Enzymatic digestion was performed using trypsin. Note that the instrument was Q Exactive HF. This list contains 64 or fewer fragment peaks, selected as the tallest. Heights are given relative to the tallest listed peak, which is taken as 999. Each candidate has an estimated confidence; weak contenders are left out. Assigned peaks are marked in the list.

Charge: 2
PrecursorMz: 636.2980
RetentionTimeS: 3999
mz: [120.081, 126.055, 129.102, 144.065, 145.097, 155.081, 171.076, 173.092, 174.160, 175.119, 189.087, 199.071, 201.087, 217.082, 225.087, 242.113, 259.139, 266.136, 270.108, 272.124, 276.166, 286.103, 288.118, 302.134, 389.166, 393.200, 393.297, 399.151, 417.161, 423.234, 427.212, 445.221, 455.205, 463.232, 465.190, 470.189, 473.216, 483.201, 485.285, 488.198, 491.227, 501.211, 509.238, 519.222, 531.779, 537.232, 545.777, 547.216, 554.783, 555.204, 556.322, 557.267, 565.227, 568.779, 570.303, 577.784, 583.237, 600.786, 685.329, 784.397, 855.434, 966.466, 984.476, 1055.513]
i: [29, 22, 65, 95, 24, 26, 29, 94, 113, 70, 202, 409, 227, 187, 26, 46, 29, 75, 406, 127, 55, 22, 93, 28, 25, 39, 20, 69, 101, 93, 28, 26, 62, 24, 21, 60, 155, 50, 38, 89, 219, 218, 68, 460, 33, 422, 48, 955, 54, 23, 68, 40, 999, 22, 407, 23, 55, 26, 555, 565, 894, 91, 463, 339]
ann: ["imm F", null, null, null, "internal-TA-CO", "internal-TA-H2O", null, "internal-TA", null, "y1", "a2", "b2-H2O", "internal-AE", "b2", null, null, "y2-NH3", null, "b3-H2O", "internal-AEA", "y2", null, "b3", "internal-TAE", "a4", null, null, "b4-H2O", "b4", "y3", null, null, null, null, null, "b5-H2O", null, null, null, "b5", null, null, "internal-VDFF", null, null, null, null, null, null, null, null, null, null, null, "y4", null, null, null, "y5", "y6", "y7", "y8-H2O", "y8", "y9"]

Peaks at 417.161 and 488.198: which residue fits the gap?
Delta = 71.037; match: alanine (A) (residue mass 71.037).

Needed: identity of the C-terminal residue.
The residue is arginine (R).

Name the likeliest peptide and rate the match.
* DTAEAVDFFTR: 0.99

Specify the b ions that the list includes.
b2, b3, b4 and b5.